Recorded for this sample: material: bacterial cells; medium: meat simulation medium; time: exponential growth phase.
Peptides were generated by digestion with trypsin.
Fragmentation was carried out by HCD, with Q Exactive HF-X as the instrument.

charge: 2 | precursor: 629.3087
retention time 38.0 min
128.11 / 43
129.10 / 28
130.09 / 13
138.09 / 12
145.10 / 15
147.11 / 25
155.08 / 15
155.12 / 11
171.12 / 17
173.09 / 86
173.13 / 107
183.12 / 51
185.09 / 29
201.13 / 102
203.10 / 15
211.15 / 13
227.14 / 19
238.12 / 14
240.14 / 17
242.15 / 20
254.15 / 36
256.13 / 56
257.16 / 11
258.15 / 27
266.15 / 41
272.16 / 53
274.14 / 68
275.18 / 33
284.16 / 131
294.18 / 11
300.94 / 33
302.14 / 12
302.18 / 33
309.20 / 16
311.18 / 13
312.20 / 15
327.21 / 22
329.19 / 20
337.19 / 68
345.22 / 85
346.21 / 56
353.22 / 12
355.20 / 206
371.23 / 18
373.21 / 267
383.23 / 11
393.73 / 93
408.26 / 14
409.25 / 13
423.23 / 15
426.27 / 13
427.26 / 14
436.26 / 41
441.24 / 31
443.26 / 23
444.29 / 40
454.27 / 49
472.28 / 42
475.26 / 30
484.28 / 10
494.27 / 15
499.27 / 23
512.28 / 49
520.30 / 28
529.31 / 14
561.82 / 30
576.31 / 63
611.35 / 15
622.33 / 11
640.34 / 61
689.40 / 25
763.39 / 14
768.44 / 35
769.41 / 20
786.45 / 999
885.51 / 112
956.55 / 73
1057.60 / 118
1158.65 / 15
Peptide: EMHEVTWPTK
Conf.: 90%
Runners-up: -
Modified residues: none | Precursor error: +13.4 ppm | Matched intensity: 5% | From protein: Protein translocase subunit SecE (secE, A0AAW8RE64) | Residues: 14-23 | Organism: Carnobacterium divergens | Observed mass: 1256.603 Da
Labelled peaks:
y1-H2O: 129.10
y1-NH3: 130.09
y1: 147.11
y3-H2O: 327.21
y3: 345.22
y8²⁺: 499.27